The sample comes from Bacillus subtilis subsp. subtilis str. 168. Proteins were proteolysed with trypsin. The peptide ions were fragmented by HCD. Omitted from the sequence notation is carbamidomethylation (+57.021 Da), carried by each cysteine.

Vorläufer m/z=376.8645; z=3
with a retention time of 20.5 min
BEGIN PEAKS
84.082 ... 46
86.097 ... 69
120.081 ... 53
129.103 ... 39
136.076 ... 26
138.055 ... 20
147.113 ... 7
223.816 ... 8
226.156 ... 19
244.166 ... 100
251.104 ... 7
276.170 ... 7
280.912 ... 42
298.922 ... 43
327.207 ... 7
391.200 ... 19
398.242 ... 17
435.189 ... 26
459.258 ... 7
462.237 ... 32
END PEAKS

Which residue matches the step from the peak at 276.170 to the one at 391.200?
The step is 115.030; aspartate (D) has residue mass 115.027 and matches it.

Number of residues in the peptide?
9 residues in total.

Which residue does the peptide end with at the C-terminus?
K, that is, lysine.

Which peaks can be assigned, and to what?
244.166 y2, 86.097 imm L/I, 120.081 imm F, 84.082 imm K-NH3, 129.103 y1-H2O, 462.237 y4, 136.076 imm Y, 391.200 b3, 226.156 y2-H2O, 398.242 y4-CH4SO, 147.113 y1, 276.170 b2

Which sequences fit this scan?
FKDYIAM[Oxidation]PK
Confidence: confident

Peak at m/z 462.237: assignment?
That peak, m/z 462.237, is y4: the last 4 residues (AMPK), charge 1+.